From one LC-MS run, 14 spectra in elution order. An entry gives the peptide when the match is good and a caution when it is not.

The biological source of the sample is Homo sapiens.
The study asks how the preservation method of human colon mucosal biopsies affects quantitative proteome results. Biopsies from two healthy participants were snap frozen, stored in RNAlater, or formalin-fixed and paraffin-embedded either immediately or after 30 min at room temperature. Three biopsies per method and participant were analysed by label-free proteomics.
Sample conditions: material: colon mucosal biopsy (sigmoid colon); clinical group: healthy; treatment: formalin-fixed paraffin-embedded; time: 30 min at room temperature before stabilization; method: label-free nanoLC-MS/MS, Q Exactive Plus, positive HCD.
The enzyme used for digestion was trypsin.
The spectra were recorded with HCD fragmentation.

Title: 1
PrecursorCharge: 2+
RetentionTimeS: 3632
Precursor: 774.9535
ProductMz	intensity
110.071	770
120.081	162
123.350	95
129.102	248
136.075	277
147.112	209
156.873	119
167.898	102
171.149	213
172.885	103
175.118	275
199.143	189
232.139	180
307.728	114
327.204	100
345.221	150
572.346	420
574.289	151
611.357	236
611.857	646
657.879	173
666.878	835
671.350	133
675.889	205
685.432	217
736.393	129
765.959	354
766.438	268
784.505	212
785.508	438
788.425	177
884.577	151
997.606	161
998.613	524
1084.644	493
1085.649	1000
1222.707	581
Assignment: VVQHSNVVINLIGR picked at isotope +1 (prob. 85%)
Modifications: none
Calculated mass: 1546.8944 Da
Backbone bonds with an ion: 10 of 13
Protein match: NADH dehydrogenase [ubiquinone] 1 alpha subcomplex subunit 9, mitochondrial (NDUFA9, Q16795)
Peak assignments:
110.07,imm H
171.15,a2
175.12,y1
199.14,b2
232.14,y2
327.20,b3
345.22,y3
572.35,y5
611.36,y11(2+)
611.86,y11(2+) M+1
666.88,y12-NH3(2+)
685.43,y6
784.51,y7
785.51,y7 M+1
997.61,y9
998.61,y9 M+1
1084.64,y10
1085.65,y10 M+1

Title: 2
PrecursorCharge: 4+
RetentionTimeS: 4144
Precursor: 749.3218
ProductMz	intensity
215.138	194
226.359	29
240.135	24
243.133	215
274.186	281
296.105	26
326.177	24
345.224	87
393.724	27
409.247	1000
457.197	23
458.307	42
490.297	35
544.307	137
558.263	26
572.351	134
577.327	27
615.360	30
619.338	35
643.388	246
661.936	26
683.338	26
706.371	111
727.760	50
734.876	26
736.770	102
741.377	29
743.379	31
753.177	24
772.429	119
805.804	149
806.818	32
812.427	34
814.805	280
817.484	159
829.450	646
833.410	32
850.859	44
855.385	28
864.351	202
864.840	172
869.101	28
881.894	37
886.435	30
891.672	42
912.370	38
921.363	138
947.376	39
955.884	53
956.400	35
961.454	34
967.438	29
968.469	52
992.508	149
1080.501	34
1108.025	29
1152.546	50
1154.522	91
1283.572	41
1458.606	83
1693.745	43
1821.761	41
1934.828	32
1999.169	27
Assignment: EWGSHNC(cam)YHGEDVGVNC(cam)YGEANLGLR picked at isotope +1 (prob. 90%)
Modifications: carbamidomethylation on C7 and carbamidomethylation on C17
Calculated mass: 2992.2617 Da
Backbone bonds with an ion: 11 of 25
Protein match: Scavenger receptor cysteine-rich type 1 protein M160 (CD163L1, Q9NR16)
Peak assignments:
345.22,y3
458.31,y4
572.35,y5
643.39,y6
683.34,y12(2+)
727.76,b12-H2O(2+)
736.77,b12(2+)
772.43,y7
805.80,b14-H2O(2+)
812.43,y8-NH3
814.81,b14(2+)
829.45,y8
864.35,b15(2+)
912.37,b16-H2O(2+)
921.36,b16(2+)
992.51,y9
1152.55,y10

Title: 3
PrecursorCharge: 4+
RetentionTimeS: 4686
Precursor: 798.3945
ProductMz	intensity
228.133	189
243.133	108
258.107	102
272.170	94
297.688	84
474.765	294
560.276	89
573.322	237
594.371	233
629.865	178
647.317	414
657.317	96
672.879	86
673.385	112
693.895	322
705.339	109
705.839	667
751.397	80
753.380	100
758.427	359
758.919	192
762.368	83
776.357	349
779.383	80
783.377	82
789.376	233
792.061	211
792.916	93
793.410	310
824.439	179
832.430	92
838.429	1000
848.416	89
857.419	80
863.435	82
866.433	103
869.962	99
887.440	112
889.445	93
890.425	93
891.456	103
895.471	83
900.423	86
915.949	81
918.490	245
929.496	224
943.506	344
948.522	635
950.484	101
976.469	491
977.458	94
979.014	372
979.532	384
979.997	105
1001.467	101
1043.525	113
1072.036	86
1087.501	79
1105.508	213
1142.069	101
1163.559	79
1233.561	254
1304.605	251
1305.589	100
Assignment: RAPLRPEVPEIQEC(cam)PIAQESLESQEQR picked at isotope +1 (prob. 65%); RAPLRPEVPEIQEC(cam)PIAQ(deam)ESLESQEQR (prob. 25%)
Protein match: Gem-associated protein 7 (GEMIN7, Q9H840)
Peak assignments for the first candidate:
243.13,internal EI
258.11,internal QE
560.28,y4
573.32,b10(2+)
629.87,b11(2+)
647.32,y5
693.90,b12(2+)
776.36,y6
838.43,b14(2+)
889.45,y7
943.51,b16(2+)
976.47,y8
979.01,b17(2+)
1087.50,y18(2+)
1105.51,y9
1142.07,b20-H2O(2+)
1233.56,y10
1304.61,y11

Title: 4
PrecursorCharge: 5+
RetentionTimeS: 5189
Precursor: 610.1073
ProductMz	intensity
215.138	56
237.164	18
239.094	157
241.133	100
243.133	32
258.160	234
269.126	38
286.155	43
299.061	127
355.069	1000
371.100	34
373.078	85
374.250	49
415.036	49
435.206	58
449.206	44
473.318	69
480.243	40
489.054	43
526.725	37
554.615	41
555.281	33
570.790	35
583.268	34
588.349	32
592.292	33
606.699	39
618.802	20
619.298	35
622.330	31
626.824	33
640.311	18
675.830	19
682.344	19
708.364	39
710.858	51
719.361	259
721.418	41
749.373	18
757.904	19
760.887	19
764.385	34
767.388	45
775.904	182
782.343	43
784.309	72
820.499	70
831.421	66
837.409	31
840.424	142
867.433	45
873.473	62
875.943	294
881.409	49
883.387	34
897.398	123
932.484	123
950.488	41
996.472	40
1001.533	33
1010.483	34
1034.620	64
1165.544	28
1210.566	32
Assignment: WVGGQHPC(cam)FIIAEIGQNHQGDLDVAKR picked at isotope +1 (prob. 90%)
Modifications: carbamidomethylation on C8
Calculated mass: 3044.5039 Da
Backbone bonds with an ion: 12 of 26
Protein match: N-acetylneuraminate-9-phosphate synthase (NANS, Q9NR45)
Peak assignments:
237.16,y4(2+)
258.16,a2
286.16,b2
374.25,y3
473.32,y4
526.73,b9-NH3(2+)
583.27,b10-NH3(2+)
588.35,y5
626.82,y11(2+)
719.36,y13(2+)
767.39,y14-NH3(2+)
775.90,y14(2+)
831.42,y15-H2O(2+)
840.42,y15(2+)
867.43,y16-NH3(2+)
873.47,y8
875.94,y16(2+)
932.48,y17(2+)
1001.53,y9

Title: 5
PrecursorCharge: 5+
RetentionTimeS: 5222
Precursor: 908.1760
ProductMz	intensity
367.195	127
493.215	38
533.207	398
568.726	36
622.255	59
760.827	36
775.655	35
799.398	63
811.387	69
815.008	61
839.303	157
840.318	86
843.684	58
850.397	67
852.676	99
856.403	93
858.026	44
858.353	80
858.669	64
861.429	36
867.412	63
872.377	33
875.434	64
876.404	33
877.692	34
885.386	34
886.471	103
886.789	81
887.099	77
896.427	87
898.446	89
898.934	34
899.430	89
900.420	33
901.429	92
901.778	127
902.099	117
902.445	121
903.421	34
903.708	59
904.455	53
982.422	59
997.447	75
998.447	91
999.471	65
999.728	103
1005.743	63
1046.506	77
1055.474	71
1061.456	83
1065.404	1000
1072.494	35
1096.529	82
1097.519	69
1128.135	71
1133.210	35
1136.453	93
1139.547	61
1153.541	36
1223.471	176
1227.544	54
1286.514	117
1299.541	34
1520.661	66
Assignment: (ac)-PDFC(cam)PLQC(cam)PAHSHYELC(cam)GDSC(cam)PVSC(cam)PSLSAPEGC(cam)ESAC(cam)R (prob. 60%)
Peak assignments:
493.22,y4
533.21,y9(2+)
568.73,y10(2+)
622.26,y5
760.83,y14(2+)
839.30,y7
858.67,b21(3+)
982.42,y18(2+)
1065.40,y9
1136.45,y10
1223.47,y11
1520.66,y14

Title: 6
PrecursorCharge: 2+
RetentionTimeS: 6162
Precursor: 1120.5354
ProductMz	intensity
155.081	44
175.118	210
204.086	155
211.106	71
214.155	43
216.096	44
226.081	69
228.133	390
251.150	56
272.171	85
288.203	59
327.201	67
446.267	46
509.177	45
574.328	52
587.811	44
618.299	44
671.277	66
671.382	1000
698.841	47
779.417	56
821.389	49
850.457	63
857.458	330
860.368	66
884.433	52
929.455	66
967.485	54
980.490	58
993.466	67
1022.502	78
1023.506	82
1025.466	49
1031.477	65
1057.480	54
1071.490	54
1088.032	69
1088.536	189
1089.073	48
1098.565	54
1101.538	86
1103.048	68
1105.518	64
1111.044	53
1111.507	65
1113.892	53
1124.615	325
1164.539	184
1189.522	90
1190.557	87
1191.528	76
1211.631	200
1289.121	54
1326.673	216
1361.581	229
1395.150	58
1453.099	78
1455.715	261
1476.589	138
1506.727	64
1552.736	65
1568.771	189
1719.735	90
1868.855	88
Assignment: NQQDGQLEDSPGLWPGAGTIR picked at isotope +1 (prob. 75%)
Peak assignments:
155.08,internal PG
175.12,y1
226.08,b2-NH3
288.20,y2
446.27,y4
574.33,y6
671.28,b6
671.38,y7
857.46,y8
1124.62,y11
1326.67,y13
1455.72,y14

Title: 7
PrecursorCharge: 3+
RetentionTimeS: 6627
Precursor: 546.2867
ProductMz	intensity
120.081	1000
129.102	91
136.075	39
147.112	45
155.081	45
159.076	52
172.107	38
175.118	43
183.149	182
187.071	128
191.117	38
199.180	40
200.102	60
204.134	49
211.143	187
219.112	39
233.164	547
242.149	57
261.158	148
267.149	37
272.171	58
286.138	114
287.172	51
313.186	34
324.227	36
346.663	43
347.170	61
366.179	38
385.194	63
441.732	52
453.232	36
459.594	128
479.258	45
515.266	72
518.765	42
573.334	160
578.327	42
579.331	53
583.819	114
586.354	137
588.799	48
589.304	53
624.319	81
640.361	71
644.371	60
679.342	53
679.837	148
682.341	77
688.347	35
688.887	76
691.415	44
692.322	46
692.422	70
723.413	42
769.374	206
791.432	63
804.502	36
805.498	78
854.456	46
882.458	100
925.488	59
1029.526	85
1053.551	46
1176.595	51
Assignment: FLQAFFISHC(cam)LPR picked at isotope +1 (prob. 90%)
Modifications: carbamidomethylation on C10
Calculated mass: 1634.8392 Da
Backbone bonds with an ion: 9 of 12
Protein match: 11-beta-hydroxysteroid dehydrogenase type 2 (HSD11B2, P80365)
Peak assignments:
120.08,imm F
172.11,internal QA-CO
175.12,y1
183.15,internal LP-CO
191.12,internal AF-CO
200.10,internal QA
211.14,internal LP
219.11,internal AF
233.16,a2
242.15,internal LQ
261.16,b2
272.17,y2
313.19,internal LQA
347.17,internal QAF
366.18,internal AFF
385.19,y6(2+)
441.73,y7(2+)
515.27,y8(2+)
588.80,y9(2+)
589.30,y9(2+) M+1
624.32,y10(2+)
679.34,y11-H2O(2+)
679.84,y11-NH3(2+)
682.34,y5
688.35,y11(2+)
769.37,y6
882.46,y7
1029.53,y8
1176.60,y9

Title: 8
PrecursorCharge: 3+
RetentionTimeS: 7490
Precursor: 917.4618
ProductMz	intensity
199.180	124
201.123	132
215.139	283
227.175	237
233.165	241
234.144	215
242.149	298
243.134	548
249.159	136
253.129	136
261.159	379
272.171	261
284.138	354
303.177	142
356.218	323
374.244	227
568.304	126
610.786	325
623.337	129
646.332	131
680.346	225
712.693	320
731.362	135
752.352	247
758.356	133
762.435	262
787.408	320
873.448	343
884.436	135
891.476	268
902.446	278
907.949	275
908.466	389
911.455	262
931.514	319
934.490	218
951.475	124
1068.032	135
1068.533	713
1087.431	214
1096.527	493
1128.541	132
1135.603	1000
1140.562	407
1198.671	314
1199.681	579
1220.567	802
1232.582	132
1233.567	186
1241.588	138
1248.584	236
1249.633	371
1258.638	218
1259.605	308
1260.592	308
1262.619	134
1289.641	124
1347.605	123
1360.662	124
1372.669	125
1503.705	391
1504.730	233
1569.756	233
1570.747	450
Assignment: EQNKPDSSPLYIQNPFETSLNISK picked at isotope +1 (prob. 90%)
Modifications: none
Calculated mass: 2748.3606 Da
Backbone bonds with an ion: 8 of 23
Protein match: Poly(A) RNA polymerase, mitochondrial (MTPAP, Q9NVV4)
Peak assignments:
234.14,y2
568.30,y10(2+)
680.35,y12-H2O(2+)
762.44,y7
891.48,y8
911.46,p-NH3(3+)
1068.03,y19-H2O(2+)
1068.53,y19-NH3(2+)
1096.53,b10
1135.60,y10
1241.59,b11-H2O
1249.63,y11
1258.64,b22(2+)
1259.61,b11
1360.66,y12-NH3
1372.67,b12

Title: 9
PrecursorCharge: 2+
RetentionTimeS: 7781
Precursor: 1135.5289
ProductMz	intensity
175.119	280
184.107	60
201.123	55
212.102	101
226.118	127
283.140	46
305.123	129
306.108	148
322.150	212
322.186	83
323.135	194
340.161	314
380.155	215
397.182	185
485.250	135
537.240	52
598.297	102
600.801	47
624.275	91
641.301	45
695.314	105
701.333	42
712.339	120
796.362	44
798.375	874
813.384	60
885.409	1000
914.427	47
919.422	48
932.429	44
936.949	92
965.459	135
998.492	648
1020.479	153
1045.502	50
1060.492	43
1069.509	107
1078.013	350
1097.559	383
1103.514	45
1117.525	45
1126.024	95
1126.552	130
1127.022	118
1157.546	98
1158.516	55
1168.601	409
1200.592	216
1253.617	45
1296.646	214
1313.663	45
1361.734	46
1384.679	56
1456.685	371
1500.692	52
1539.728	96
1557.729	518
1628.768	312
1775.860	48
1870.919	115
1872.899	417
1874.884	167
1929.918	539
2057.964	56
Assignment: NPQGPFATC(cam)QAVLSPSEYFR picked at isotope +1 (prob. 90%)
Modifications: carbamidomethylation on C9
Calculated mass: 2268.0634 Da
Backbone bonds with an ion: 16 of 19
Protein match: IgGFc-binding protein (FCGBP, Q9Y6R7)
Peak assignments:
175.12,y1
184.11,a2
201.12,internal LS
212.10,b2
226.12,internal PQ
283.14,internal PQG
322.15,b3-H2O
322.19,y2
323.14,b3-NH3
340.16,b3
380.16,b4-NH3
397.18,b4
485.25,y3
598.30,internal PQGPFA
624.28,b6-NH3
641.30,b6
695.31,b7-NH3
712.34,b7
796.36,b8-NH3
798.38,y6
813.38,b8
885.41,y7
936.95,y16(2+)
965.46,y17(2+)
998.49,y8
1020.48,y18-H2O(2+)
1069.51,y19-NH3(2+)
1078.01,y19(2+)
1097.56,y9
1126.02,p-H2O(2+)
1168.60,y10
1296.65,y11
1456.69,y12
1539.73,y13-H2O
1557.73,y13
1628.77,y14
1872.90,y16
1929.92,y17
2057.96,y18

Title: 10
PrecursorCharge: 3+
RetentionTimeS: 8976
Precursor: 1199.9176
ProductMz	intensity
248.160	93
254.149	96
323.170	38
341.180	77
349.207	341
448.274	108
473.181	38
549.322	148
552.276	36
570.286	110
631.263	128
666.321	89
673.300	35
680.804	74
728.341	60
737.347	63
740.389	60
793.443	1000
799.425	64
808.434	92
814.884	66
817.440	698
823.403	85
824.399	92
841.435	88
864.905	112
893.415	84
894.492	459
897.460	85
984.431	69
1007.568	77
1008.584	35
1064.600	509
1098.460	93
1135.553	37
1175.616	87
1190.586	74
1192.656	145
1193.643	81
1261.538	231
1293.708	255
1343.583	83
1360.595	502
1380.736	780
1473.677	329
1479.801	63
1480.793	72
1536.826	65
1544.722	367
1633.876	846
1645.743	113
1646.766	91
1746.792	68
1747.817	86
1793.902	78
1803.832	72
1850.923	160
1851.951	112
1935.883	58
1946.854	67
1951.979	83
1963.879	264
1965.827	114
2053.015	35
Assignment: KFDFQGTC(cam)NYVLATTGC(cam)PGVSTQGLTPFTVTTK picked at isotope +1 (prob. 90%)
Modifications: carbamidomethylation on C8 and carbamidomethylation on C17
Calculated mass: 3595.7327 Da
Backbone bonds with an ion: 25 of 32
Protein match: IgGFc-binding protein (FCGBP, Q9Y6R7)
Peak assignments:
248.16,y2
254.15,internal PGV
341.18,internal PGVS
349.21,y3
448.27,y4
549.32,y5
570.29,internal PGVSTQ
631.26,b10(2+)
666.32,b5
680.80,b11(2+)
728.34,b12-H2O(2+)
737.35,b12(2+)
793.44,y7
808.43,y16-H2O(2+)
814.88,b14-NH3(2+)
817.44,y16(2+)
824.40,b7
864.91,b15-H2O(2+)
893.42,b16-H2O(2+)
894.49,y8
897.46,y17(2+)
984.43,b8
1007.57,y9
1064.60,y10
1098.46,b9
1175.62,y11-NH3
1192.66,y11
1261.54,b10
1293.71,y12
1343.58,b11-NH3
1360.60,b11
1380.74,y13
1473.68,b12
1479.80,y14
1480.79,y14 M+1
1536.83,y15
1544.72,b13
1633.88,y16
1645.74,b14
1746.79,b15
1793.90,y17
1803.83,b16
1850.92,y18
1946.85,b17-NH3
1951.98,y19
1963.88,b17
2053.02,y20

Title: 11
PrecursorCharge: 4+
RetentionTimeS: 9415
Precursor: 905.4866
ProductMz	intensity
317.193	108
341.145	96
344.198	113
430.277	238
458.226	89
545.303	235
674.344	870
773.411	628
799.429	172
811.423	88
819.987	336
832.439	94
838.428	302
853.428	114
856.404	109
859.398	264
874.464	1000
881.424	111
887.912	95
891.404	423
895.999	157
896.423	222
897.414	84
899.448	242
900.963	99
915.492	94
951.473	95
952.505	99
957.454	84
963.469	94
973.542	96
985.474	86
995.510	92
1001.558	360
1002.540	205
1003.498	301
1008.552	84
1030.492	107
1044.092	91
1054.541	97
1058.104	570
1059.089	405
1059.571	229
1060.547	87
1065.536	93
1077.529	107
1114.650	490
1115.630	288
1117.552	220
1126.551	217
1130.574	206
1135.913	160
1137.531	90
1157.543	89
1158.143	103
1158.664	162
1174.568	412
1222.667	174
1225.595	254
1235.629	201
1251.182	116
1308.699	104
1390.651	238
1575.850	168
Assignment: (carb)-VIMVTGDHPITAKAIAKGVGIISEGNETVEDIAAR (prob. 45%); VIMVTGDHPITAK(carb)AIAKGVGIISEGNETVEDIAAR (prob. 25%); VIMVTGDHPITAKAIAK(carb)GVGIISEGNETVEDIAAR (prob. 15%)
Peak assignments for the first candidate:
317.19,y3
344.20,internal IMV
430.28,y4
545.30,y5
674.34,y6
773.41,y7
874.46,y8
896.42,b8
915.49,b18-NH3(2+)
973.54,b19(2+)
1003.50,y9
1117.55,y10
1157.54,y11-NH3
1158.66,b23(2+)
1174.57,y11
1308.70,b26(2+)
1390.65,y13

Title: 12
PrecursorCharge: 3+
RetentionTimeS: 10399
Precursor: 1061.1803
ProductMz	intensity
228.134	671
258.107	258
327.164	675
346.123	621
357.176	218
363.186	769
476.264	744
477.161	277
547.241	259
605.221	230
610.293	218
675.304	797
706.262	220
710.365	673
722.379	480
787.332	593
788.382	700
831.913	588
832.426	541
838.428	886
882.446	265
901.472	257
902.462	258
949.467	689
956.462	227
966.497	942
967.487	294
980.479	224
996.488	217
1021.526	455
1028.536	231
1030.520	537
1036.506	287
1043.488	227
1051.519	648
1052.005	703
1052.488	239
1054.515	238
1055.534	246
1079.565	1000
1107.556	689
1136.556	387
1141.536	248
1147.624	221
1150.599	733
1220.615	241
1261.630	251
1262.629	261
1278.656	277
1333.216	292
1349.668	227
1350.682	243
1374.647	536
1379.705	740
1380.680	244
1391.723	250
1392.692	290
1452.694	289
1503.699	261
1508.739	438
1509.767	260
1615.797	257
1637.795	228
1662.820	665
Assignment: SEEMQTVQQEQLLQ(deam)ETQALQQSFLSEK (prob. 40%); SEEMQTVQQEQLLQETQALQQSFLSEK picked at isotope +1 (prob. 30%); SEEMQTVQQ(deam)EQLLQETQALQQSFLSEK (prob. 10%); SEEMQTVQ(deam)QEQLLQETQALQQSFLSEK (prob. 10%)
Protein match: Plectin (PLEC, Q15149)
Peak assignments for the first candidate:
346.12,b3
363.19,y3
476.26,y4
477.16,b4
605.22,b5
706.26,b6
710.37,y6
787.33,b7-H2O
838.43,y7
949.47,y8-NH3
966.50,y8
1052.01,y18-H2O(2+)
1079.57,y9
1150.60,y10
1261.63,y11-NH3
1262.63,y11-NH3 M+1
1278.66,y11
1379.71,y12
1508.74,y13
1637.80,y14

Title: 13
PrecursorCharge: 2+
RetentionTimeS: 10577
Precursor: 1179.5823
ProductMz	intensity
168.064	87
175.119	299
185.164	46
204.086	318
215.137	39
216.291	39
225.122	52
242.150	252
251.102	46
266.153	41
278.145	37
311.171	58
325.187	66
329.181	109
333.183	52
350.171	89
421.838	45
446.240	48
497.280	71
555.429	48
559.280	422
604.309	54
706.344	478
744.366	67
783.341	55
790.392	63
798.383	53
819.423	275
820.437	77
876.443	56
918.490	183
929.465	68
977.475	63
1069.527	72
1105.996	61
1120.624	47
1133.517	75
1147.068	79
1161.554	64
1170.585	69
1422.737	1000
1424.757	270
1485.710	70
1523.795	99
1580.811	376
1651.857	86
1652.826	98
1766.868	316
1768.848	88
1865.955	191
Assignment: LQSYVDAGTPMYLVIFPEGTR picked at isotope +1 (prob. 90%)
Modifications: none
Calculated mass: 2356.1773 Da
Backbone bonds with an ion: 14 of 20
Protein match: 1-acyl-sn-glycerol-3-phosphate acyltransferase epsilon (AGPAT5, Q9NUQ2)
Peak assignments:
175.12,y1
225.12,b2-NH3
242.15,b2
251.10,internal SY
311.17,b3-H2O
329.18,b3
333.18,y3
350.17,internal SYV
559.28,y5
706.34,b6
819.42,y7
918.49,y8
1170.59,p-NH3(2+)
1422.74,y12
1523.80,y13
1580.81,y14
1651.86,b15
1766.87,y16
1865.96,y17

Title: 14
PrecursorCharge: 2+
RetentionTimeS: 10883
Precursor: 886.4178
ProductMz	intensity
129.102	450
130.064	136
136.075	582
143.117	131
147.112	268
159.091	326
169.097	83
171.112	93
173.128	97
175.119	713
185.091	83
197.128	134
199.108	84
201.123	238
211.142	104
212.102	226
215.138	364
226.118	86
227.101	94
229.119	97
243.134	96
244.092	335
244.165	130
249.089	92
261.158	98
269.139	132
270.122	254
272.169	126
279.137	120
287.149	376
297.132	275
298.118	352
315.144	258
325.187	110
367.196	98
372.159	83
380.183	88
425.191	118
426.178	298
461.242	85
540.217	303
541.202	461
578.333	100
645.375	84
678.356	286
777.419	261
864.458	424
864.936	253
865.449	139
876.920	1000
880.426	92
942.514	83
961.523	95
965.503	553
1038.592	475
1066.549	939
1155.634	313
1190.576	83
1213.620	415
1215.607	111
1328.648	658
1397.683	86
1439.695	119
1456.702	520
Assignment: QWQDFTTSVENLFR picked at isotope +1 (prob. 90%)
Modifications: none
Calculated mass: 1769.8373 Da
Backbone bonds with an ion: 9 of 13
Protein match: Nesprin-2 (SYNE2, Q8WXH0)
Peak assignments:
159.09,imm W
175.12,y1
201.12,internal VE-CO
229.12,internal VE
244.09,internal QD
261.16,internal LF
287.15,a2
297.13,b2-H2O
298.12,b2-NH3
315.14,b2
425.19,b3-H2O
426.18,b3-NH3
540.22,b4-H2O
541.20,b4-NH3
678.36,y5
777.42,y6
864.46,y7
876.92,p-H2O(2+)
965.50,y8
1066.55,y9
1213.62,y10
1328.65,y11
1456.70,y12